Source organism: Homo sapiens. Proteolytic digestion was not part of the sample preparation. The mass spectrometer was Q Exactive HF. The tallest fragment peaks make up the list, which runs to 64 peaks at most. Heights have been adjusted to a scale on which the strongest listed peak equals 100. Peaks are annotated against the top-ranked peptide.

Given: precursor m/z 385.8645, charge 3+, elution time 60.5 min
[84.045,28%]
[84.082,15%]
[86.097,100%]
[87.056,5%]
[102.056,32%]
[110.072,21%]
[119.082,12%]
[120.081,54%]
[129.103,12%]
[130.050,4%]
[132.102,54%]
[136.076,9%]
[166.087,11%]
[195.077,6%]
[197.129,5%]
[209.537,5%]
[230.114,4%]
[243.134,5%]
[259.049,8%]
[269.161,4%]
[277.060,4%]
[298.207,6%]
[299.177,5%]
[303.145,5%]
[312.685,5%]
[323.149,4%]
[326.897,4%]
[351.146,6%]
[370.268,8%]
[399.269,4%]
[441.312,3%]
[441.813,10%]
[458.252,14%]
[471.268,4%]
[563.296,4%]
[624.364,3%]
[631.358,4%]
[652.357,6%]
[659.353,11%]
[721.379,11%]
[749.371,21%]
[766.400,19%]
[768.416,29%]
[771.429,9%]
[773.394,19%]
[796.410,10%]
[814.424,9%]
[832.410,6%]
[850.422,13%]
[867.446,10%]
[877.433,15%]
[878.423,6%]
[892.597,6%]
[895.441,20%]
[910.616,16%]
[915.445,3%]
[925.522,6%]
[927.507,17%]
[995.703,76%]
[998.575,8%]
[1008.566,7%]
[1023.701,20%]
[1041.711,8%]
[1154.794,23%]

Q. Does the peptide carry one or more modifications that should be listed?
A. The answer is no.

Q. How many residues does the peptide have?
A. 9 residues.

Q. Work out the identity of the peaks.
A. 132.102 -> y1 +L; 652.357 -> b5; 766.400 -> b6 +N; 895.441 -> b7 +E; 243.134 -> y2-H2O; 749.371 -> b6-NH3; 877.433 -> b7-H2O; 878.423 -> b7-NH3; 624.364 -> a5; 867.446 -> a7; 84.045 -> immonium E-H2O; 84.082 -> immonium K-NH3; 86.097 -> immonium L/I; 87.056 -> immonium N; 102.056 -> immonium E; 120.081 -> immonium F; 136.076 -> immonium Y

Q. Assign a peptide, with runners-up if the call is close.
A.
1. KRGYFNEEL - confident, 99%